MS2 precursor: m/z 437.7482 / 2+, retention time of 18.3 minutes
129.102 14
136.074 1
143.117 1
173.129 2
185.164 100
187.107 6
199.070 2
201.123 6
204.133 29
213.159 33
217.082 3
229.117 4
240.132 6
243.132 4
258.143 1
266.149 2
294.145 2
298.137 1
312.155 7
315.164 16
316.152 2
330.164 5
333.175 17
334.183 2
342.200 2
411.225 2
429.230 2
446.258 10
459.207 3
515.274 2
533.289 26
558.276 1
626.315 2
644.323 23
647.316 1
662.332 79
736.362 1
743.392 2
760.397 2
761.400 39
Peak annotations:
185.16 → a2
662.33 → y5
761.40 → y6
213.16 → b2
204.13 → y1
533.29 → y4
644.32 → y5-H2O
333.18 → y2
315.16 → y2-H2O
446.26 → y3
312.16 → ESL-H2O internal
201.12 → SL internal
187.11 → y1-NH3
330.16 → ESL internal
243.13 → LE internal
229.12 → VE internal
459.21 → ESLE internal
217.08 → ES internal
199.07 → ES-H2O internal
411.23 → b4-H2O
173.13 → SL-CO internal
429.23 → b4
342.20 → b3
316.15 → y2-NH3
515.27 → y4-H2O
743.39 → y6-H2O
258.14 → y4-H2O++
Best match: IVESLEK[Carbamidomethyl], 55% / IVESLE[Carbamidomethyl]K, 20%
These differ only in where the modification sits.

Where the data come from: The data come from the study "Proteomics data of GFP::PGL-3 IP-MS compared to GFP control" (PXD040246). Organism: Caenorhabditis elegans. The sample: material: embryos; treatment: heat stress (26 °C); extract: GFP-Trap immunoprecipitation. Proteolytic enzyme: trypsin. Fragmentation: HCD; instrument: Orbitrap Exploris 480.